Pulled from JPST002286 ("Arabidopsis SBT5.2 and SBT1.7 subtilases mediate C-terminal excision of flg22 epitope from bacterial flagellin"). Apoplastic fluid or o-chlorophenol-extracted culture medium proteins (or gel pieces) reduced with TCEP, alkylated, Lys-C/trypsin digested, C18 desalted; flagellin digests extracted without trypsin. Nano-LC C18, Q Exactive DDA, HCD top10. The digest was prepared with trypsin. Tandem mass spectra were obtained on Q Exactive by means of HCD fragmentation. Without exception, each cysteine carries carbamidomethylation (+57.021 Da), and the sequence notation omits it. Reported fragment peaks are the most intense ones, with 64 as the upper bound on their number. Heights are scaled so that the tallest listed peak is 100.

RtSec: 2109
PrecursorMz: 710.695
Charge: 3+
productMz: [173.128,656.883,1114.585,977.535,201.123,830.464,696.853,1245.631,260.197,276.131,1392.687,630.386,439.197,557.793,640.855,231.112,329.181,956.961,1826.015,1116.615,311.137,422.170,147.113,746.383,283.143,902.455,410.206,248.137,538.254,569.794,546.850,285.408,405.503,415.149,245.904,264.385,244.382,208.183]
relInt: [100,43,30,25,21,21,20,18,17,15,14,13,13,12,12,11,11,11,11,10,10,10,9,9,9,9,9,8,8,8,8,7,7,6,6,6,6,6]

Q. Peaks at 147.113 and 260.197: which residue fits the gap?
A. The difference is 113.084, which corresponds to leucine or isoleucine (L/I), residue mass 113.084.

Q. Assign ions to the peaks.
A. y1 147.113, a2 173.128, b2 201.123, int. QF-CO 248.137, y2 260.197, int. QF 276.131, int. FY-CO 283.143, int. FY 311.137, b3 329.181, int. FYV 410.206, int. QFY 439.197, y9²⁺ 557.793, y5 630.386, y11²⁺ 696.853, y12²⁺ 746.383, y7 830.464, y15-NH3²⁺ 956.961, y8 977.535, y9 1114.585, y10 1245.631, y11 1392.687

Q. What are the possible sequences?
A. TVQFYVFMHFAEIQELK [firm, 99%]

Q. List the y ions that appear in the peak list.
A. y1, y2, y5, y7, y8, y9, y10, y11 and y12.

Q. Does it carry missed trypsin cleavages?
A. Missed sites: 0.

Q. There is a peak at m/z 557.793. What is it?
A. The signal at m/z 557.793 is annotated y9²⁺: the last 9 residues (HFAEIQELK), charge 2+.

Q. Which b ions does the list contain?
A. b2 and b3.